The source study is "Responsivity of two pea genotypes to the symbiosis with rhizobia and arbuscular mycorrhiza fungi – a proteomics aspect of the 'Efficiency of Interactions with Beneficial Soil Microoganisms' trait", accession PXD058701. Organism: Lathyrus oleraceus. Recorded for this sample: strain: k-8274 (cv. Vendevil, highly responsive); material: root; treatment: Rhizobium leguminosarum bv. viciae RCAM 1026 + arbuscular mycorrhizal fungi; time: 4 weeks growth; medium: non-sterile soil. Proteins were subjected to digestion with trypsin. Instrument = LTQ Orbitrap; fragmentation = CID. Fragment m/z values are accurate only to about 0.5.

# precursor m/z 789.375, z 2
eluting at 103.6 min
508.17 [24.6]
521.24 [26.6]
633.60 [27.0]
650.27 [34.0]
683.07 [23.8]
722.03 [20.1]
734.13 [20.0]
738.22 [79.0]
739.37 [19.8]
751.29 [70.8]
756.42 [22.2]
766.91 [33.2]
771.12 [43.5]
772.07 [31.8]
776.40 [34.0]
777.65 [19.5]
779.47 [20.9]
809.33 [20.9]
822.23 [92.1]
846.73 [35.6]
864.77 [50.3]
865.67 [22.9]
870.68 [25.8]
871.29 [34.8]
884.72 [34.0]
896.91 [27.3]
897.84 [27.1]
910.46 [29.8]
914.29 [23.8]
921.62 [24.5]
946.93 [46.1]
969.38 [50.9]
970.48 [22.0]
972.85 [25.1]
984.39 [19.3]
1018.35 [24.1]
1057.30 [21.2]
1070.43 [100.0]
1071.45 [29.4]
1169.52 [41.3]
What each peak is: 1070.43 = y9, 822.23 = y7, 751.29 = y6, 969.38 = y8, 1169.52 = y10, 650.27 = y5, 910.46 = b9-H2O, 1071.45 = y9 iso1, 521.24 = y4, 508.17 = b5, 756.42 = b7, 970.48 = y8 iso1, 809.33 = b8-H2O
Candidates:
1. GFGFVTFATEQSMR, 99%
PTMs: none; Chemical formula: C71H104N18O21S; Theoretical neutral mass: 1576.7344 Da; Share of listed intensity explained: 41%; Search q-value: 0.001; Protein's organism: Pisum sativum; Measured neutral mass: 1576.735 Da; Residues the ladder does not order: G1-F4, Q11-R14